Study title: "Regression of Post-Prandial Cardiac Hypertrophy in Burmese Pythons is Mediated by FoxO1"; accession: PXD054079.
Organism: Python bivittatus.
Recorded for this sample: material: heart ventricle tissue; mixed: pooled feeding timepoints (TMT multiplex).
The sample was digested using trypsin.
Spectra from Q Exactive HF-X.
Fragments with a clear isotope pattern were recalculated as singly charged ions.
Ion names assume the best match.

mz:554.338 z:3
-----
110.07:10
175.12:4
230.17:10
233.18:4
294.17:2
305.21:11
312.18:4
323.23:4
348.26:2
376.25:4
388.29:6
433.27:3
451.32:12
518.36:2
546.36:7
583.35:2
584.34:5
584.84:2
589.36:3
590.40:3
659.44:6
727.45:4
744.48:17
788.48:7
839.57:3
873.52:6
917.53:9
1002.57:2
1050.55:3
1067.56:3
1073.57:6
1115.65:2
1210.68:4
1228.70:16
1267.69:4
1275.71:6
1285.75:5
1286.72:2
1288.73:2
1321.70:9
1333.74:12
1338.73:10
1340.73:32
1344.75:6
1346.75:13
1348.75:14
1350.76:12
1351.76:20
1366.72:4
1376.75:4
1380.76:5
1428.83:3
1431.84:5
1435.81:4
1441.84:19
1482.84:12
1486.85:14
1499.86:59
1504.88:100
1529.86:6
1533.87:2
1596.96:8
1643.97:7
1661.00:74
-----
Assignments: 451.32 y1; 744.48 y3; 873.52 y4; 1002.57 y5; 1115.65 y6; 1285.75 y8; 376.25 b1; 433.27 b2; 546.36 b3; 659.44 b4; 788.48 b5; 917.53 b6; 1210.68 b8; 590.40 y2-NH3; 727.45 y3-NH3; 348.26 a1; 518.36 a3; 1661.00 precursor; 110.07 Imm-H; 305.21 cleaved tag
Putative IDs:
#1 [TMTpro]-AGLLEEHRK[TMTpro] (prob. 0.99)
Mods: a TMTpro tag on the N-terminus and a TMTpro tag on K9
Calculated monoisotopic mass: 1659.9917 Da
Explained intensity: 29%
Backbone bonds with an ion: 7 of 8
Organism: Python bivittatus
Measured neutral mass: 1659.992 Da